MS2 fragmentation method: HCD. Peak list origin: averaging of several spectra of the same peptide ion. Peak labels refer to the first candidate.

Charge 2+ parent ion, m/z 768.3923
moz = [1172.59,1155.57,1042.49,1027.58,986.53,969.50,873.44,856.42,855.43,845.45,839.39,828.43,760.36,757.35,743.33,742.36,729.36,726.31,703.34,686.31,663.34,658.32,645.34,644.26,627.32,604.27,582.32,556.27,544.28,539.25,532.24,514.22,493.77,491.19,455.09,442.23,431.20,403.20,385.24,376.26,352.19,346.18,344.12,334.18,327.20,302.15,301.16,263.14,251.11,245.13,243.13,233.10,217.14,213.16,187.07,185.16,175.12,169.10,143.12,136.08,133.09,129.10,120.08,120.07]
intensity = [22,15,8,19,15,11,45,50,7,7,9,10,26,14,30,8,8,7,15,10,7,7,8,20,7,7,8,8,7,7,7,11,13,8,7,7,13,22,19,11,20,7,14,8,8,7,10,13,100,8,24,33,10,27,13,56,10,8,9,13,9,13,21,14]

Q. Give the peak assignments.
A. 120.07 = y1, 251.11 = y2, 663.34 = y6, 213.16 = b2, 327.20 = b3, 442.23 = b4, 556.27 = b5, 703.34 = b6, 760.36 = b7, 873.44 = b8, 986.53 = b9, 1172.59 = b11, 233.10 = y2-H2O, 346.18 = y3-H2O, 403.20 = y4-H2O, 532.24 = y5-H2O, 539.25 = b5-NH3, 686.31 = b6-NH3, 742.36 = b7-H2O, 743.33 = b7-NH3, 855.43 = b8-H2O, 856.42 = b8-NH3, 969.50 = b9-NH3, 1155.57 = b11-NH3, 185.16 = a2, 845.45 = a8, 187.07 = internal-EG, 217.14 = internal-LM-CO, 243.13 = internal-IE, 245.13 = internal-LM, 302.15 = internal-GLM, 344.12 = internal-NDN, 431.20 = internal-EGLM, 491.19 = internal-NDNF, 120.08 = immonium F

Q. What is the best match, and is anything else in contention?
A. VINDNFGIIEGLMT
Confidence: 99%

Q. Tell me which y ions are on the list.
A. y1, y2 and y6.

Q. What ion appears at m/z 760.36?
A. Identity of m/z 760.36: b7 - the first 7 residues (VINDNFG), charge 1+.

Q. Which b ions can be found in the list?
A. b2, b3, b4, b5, b6, b7, b8, b9 and b11.

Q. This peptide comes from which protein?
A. Glyceraldehyde-3-phosphate dehydrogenase A (gapA, P0A9B2), residues 161 to 174.